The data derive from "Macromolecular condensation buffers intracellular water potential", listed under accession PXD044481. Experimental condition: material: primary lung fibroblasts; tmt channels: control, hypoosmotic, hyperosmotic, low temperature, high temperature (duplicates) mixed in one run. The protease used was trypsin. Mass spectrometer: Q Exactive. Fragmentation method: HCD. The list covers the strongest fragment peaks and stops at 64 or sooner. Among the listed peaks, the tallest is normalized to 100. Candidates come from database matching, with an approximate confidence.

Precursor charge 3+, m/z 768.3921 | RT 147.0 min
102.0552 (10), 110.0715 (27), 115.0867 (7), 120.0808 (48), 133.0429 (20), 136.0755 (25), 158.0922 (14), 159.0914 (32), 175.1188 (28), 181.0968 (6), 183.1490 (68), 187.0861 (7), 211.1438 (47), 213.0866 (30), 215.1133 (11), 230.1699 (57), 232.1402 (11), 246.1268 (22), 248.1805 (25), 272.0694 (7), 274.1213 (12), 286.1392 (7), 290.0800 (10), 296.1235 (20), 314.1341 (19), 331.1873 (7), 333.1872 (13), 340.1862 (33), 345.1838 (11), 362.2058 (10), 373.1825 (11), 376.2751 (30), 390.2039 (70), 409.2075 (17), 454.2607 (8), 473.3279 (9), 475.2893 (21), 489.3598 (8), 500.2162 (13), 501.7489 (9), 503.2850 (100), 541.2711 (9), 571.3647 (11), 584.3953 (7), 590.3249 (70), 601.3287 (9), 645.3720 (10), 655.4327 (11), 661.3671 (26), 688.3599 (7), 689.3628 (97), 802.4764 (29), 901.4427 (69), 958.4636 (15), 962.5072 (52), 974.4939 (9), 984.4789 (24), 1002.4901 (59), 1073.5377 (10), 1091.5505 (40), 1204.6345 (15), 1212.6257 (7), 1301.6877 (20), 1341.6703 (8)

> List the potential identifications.
(+229.16)-C(+57.02)IWPDTPLEC(+57.02)IVSLGTGR, secure, 99%

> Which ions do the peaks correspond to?
- 102.0552: imm E
- 133.0429: imm C(cam)
- 158.0922: y1-NH3
- 159.0914: imm W
- 175.1188: y1
- 183.1490: PL-CO internal
- 211.1438: PL internal
- 213.0866: PD internal
- 215.1133: y2-NH3
- 230.1699: cleaved tag
- 232.1402: y2
- 246.1268: C(+57.02)I-CO internal
- 272.0694: EC(+57.02)-H2O internal
- 274.1213: C(+57.02)I internal
- 290.0800: EC(+57.02) internal
- 296.1235: PDT-H2O internal
- 314.1341: PDT internal
- 333.1872: y3
- 340.1862: PLE internal
- 362.2058: a1
- 373.1825: y4-NH3
- 390.2039: b1
- 475.2893: a2
- 500.2162: WPDT internal
- 503.2850: b2
- 590.3249: y6
- 661.3671: a3
- 689.3628: b3
- 802.4764: y8
- 901.4427: b5
- 962.5072: y9
- 974.4939: a6
- 984.4789: b6-H2O
- 1002.4901: b6
- 1073.5377: y10-H2O
- 1091.5505: y10
- 1204.6345: y11
- 1212.6257: b8
- 1301.6877: y12
- 1341.6703: b9

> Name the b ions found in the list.
b1, b2, b3, b5, b6, b8 and b9.

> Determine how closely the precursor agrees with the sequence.
-4.7 ppm, based on a calculated m/z of 768.3957.